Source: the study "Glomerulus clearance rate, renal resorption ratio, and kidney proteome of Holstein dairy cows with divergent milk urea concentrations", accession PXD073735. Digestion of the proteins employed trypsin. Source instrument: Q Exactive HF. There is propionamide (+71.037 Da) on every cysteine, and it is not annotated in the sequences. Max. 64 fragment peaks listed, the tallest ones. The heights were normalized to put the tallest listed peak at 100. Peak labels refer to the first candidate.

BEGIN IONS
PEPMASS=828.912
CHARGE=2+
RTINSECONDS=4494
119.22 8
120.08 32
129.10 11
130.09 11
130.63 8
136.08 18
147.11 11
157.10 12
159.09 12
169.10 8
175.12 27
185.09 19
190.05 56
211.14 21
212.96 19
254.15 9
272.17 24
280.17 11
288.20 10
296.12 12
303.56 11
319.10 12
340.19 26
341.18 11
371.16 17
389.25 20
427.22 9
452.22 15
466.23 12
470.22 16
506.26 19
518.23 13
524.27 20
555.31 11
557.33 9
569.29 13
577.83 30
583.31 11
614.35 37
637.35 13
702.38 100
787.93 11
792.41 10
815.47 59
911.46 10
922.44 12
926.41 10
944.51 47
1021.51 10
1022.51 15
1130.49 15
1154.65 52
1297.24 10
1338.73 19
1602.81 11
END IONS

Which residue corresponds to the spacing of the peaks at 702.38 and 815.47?
Between the peaks lies a gap of 113.09, matching leucine or isoleucine (L/I), for which the residue mass is 113.08.

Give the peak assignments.
157.10 (PS-CO internal), 175.12 (y1), 185.09 (PS internal), 190.05 (b1), 211.14 (PL internal), 288.20 (y2), 319.10 (b2), 340.19 (PLE internal), 389.25 (y3), 427.22 (SPLE internal), 524.27 (PSPLE internal), 577.83 (y10++), 637.35 (PSPLEL internal), 702.38 (y6), 815.47 (y7), 944.51 (y8), 1154.65 (y10), 1338.73 (y12)

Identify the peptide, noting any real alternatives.
[+42.0106]-M[+15.9949]EPSPLELPTDTLR (99%)

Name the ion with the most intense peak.
m/z 702.38 corresponds to y6, i.e. the last 6 residues (PTDTLR), charge 1+.

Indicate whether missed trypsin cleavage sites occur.
Zero.

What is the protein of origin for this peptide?
Kynureninase (KYNU, A0A3Q1MGN6), residues 33 to 46.